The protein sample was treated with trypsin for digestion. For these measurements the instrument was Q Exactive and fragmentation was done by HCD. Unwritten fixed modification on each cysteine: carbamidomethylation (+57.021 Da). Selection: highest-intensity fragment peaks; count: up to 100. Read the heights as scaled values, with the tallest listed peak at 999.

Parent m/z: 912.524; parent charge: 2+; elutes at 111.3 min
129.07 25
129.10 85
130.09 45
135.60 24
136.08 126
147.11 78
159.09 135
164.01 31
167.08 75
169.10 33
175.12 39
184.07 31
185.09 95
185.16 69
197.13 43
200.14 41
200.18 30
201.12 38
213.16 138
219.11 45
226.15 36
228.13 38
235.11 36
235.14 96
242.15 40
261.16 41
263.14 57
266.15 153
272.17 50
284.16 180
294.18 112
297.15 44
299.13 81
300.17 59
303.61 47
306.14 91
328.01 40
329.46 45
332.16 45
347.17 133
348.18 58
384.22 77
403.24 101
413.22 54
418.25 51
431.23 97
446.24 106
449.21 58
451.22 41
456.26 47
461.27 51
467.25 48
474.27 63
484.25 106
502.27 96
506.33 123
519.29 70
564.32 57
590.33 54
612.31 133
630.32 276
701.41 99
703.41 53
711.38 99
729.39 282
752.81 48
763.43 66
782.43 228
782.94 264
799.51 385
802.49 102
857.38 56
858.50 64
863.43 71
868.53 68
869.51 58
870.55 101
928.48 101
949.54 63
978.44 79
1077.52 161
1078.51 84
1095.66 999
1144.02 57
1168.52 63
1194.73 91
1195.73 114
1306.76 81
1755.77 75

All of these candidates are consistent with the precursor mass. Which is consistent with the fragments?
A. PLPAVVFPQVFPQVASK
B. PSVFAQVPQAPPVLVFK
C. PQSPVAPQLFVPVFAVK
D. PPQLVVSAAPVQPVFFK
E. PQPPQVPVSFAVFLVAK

It is B, PSVFAQVPQAPPVLVFK. b and y ion matches: 2 for A, 13 for B, 1 for C, 2 for D and 1 for E.

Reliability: very strong
Annotated peaks:
129.10	y1-H2O
130.09	y1-NH3
147.11	y1
167.08	b2-H2O
169.10	int AP
185.09	b2
185.16	int VL-CO
197.13	int VP
200.14	int QV-CO
213.16	int VL
219.11	int FA
228.13	int QV
266.15	b3-H2O
284.16	b3
294.18	y2
297.15	int PQA
347.17	int FAQ
403.24	a4
413.22	b4-H2O
431.23	b4
446.24	int VFAQ
474.27	a5
484.25	b5-H2O
502.27	b5
506.33	y4
612.31	b6-H2O
630.32	b6
711.38	b7-H2O
729.39	b7
799.51	y7
870.55	y8
1095.66	y10
1194.73	y11
1195.73	y11+i